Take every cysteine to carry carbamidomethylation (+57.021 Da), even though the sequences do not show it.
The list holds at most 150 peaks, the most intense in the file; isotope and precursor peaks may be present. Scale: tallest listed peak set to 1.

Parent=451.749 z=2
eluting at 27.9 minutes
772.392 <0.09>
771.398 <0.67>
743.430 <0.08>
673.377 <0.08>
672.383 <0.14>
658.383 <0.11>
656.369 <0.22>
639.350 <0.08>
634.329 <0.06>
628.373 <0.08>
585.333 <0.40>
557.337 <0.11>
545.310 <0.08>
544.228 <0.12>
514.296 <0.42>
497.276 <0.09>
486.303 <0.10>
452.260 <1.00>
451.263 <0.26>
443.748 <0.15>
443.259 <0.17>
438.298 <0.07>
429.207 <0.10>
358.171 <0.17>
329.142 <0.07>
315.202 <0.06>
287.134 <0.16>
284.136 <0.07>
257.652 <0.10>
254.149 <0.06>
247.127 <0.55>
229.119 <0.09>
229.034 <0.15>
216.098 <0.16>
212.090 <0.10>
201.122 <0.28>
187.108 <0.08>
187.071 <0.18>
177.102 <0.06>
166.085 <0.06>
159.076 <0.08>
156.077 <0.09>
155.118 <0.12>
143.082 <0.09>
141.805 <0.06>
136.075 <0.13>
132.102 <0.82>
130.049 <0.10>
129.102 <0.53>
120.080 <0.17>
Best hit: KVSQAAADL - confident
Elemental formula: C38H67N11O14; Residues whose order the peaks leave open: K1-S3
Annotated peaks:
* 132.10 = y1
* 143.08 = AA internal
* 159.08 = AD-CO internal
* 187.07 = AD internal
* 187.11 = VS internal
* 216.10 = SQ internal
* 229.12 = y2-H2O
* 247.13 = y2
* 257.65 = b5²⁺
* 287.13 = SQA internal
* 315.20 = b3
* 329.14 = AAAD internal
* 358.17 = SQAA internal
* 443.26 = b4
* 486.30 = a5
* 514.30 = b5
* 557.34 = a6
* 585.33 = b6
* 628.37 = a7
* 639.35 = b7-NH3
* 656.37 = b7
* 771.40 = b8

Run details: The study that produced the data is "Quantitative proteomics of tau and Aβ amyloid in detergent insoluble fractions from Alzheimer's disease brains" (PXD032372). The sample derives from Homo sapiens. Sample conditions: material: frontal cortex; clinical group: Alzheimer's disease. The proteins had been digested by Lys-N. Spectra were recorded on Orbitrap Eclipse using HCD fragmentation.